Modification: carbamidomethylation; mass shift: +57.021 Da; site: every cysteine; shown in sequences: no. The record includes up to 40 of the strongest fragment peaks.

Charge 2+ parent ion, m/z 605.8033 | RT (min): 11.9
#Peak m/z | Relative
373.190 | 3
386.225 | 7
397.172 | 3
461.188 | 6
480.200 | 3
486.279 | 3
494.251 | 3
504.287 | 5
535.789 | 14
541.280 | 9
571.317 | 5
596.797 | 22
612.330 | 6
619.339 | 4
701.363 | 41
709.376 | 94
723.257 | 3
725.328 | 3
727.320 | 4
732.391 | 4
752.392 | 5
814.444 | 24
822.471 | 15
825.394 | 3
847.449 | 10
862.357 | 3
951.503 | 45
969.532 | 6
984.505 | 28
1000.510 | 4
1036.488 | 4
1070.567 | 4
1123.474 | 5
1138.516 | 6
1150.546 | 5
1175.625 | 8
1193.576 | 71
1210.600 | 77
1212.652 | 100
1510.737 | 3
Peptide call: MQHISLDNPR [98%]
PTMs: none; Elemental formula: C50H83N17O16S; Error: -0.3 ppm; Matched intensity: 32%; Cleavages seen: 5 of 9; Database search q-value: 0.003; Precursor neutral mass: 1209.592 Da
Ions assigned:
precursor-H2O++	596.80
y_6	701.36
y_7	814.44
b_7	825.39
y_8	951.50
b_9	1036.49
precursor	1210.60

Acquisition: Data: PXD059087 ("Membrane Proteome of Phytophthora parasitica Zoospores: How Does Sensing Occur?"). Sample origin: Phytophthora nicotianae. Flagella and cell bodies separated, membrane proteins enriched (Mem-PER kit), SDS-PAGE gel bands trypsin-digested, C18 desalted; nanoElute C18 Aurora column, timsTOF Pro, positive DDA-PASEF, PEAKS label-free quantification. The sample: material: zoospore flagella membrane fraction; time: zoospore stage; medium: V8 liquid medium, then 2% water agar for 7 days, zoospores released in water; extract: membrane-enriched (Mem-PER), SDS-PAGE gel band in-gel tryptic digest. Proteins were cut into peptides with trypsin. Instrument of acquisition: timsTOF Pro.